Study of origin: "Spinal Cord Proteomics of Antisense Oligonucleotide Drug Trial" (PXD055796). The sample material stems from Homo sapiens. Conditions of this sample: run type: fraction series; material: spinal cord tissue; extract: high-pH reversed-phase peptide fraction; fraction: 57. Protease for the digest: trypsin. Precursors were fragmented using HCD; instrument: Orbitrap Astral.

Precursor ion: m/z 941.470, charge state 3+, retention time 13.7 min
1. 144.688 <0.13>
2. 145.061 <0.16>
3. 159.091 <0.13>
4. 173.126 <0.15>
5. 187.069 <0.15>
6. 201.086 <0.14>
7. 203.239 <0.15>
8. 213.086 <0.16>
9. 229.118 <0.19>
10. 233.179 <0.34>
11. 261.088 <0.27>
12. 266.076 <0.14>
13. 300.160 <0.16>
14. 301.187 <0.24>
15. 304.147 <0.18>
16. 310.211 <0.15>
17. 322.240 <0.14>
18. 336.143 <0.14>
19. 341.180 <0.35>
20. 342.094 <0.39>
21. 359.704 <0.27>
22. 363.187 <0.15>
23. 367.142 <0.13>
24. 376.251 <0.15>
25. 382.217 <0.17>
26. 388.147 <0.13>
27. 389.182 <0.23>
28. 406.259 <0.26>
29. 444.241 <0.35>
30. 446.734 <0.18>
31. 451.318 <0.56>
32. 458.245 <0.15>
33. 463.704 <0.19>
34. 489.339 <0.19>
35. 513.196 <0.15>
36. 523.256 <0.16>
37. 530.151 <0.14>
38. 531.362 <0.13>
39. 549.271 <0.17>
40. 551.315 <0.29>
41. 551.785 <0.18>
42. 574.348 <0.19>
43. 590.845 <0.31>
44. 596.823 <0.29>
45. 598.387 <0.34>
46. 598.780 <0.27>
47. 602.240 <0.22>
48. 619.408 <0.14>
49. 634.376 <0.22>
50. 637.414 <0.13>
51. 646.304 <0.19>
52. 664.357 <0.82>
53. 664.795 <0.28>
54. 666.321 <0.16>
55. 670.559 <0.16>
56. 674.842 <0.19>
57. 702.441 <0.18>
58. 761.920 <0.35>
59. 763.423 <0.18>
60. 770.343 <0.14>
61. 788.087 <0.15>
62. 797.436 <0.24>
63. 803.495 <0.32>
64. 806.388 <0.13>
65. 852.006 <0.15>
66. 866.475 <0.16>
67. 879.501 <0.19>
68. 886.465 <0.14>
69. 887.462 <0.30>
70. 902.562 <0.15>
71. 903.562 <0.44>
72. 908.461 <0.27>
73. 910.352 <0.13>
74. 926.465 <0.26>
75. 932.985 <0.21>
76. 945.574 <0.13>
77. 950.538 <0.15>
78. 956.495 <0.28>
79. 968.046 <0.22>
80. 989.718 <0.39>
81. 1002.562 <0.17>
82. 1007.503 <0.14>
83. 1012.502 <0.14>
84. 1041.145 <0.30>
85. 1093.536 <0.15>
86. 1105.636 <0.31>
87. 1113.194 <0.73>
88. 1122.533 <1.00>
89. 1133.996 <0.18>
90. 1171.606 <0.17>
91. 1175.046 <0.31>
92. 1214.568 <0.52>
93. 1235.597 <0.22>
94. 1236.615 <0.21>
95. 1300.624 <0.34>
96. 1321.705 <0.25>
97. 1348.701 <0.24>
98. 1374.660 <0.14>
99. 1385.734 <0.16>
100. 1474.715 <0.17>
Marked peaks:
1122.533  b8
664.357  b4
451.318  y1
1214.568  y7
444.241  y4++
598.387  y2
887.462  y4
908.461  y12++
598.780  y7-H2O++
406.259  b1
1348.701  b10
1235.597  b9
763.423  b5
1474.715  y9
1007.503  b7
806.388  y18+++
Putative peptide: [+304.2071]-TSGNVEDDLIIFPDDC[+57.0215]EFK[+304.2071] (secure, 99%)
Mods: a TMTpro tag on the N-terminus, carbamidomethylation on C16 and a TMTpro tag on K19 | Calculated mass: 2821.3977 Da | Share of listed intensity explained: 25% | Bonds covered: 11 of 18 | Measured neutral mass: 2821.388 Da | Order not fixed by the main ion series: S2-N4, E6-D7, I11-F12, P13-D15, C16-E17